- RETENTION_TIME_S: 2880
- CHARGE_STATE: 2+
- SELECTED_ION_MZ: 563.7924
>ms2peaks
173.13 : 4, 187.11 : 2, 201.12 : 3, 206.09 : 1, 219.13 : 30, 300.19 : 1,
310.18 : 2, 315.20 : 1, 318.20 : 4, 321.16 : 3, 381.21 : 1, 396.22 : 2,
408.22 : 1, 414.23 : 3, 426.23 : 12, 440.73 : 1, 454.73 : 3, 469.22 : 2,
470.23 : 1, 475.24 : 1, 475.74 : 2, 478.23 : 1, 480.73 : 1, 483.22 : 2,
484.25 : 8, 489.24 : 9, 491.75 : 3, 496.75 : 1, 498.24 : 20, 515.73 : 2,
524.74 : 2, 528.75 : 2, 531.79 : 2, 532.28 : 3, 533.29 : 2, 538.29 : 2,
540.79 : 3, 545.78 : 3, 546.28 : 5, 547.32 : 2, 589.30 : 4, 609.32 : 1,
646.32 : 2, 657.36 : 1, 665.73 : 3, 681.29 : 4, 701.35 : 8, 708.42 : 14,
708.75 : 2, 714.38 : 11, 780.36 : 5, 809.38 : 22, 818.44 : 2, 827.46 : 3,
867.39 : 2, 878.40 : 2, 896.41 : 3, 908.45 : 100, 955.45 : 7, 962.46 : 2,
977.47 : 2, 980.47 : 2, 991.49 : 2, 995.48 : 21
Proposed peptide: KPAEYGYVSL, probability 99%
Modifications: none | Monoisotopic mass: 1125.5706 Da | Matched intensity: 66% | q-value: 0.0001 | Protein: CCAAT/enhancer-binding protein beta (CEBPB, P17676) | Measured neutral mass: 1125.570 Da | Residues the ladder does not order: K1-E4
Fragment assignments:
- 219.13: y2
- 318.20: y3
- 538.29: y5
- 701.35: y6
- 426.23: b4
- 589.30: b5
- 646.32: b6
- 809.38: b7
- 908.45: b8
- 454.73: b8^2
- 995.48: b9
- 498.24: b9^2
- 201.12: y2-18
- 300.19: y3-18
- 980.47: y9-18
- 408.22: b4-18
- 977.47: b9-18
- 489.24: b9-18^2
- 187.11: int. VS
- 483.22: int. YGYV
- 681.29: int. PAEYGY

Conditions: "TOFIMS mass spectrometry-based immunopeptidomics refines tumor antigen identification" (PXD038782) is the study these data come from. The origin of the sample is Homo sapiens. Experimental condition: extract: HLA ligand immunoaffinity purification; method: Orbitrap Fusion Lumos DDA. Was there a digestion step? No, the peptides were measured without protease treatment. The data were collected using CID fragmentation.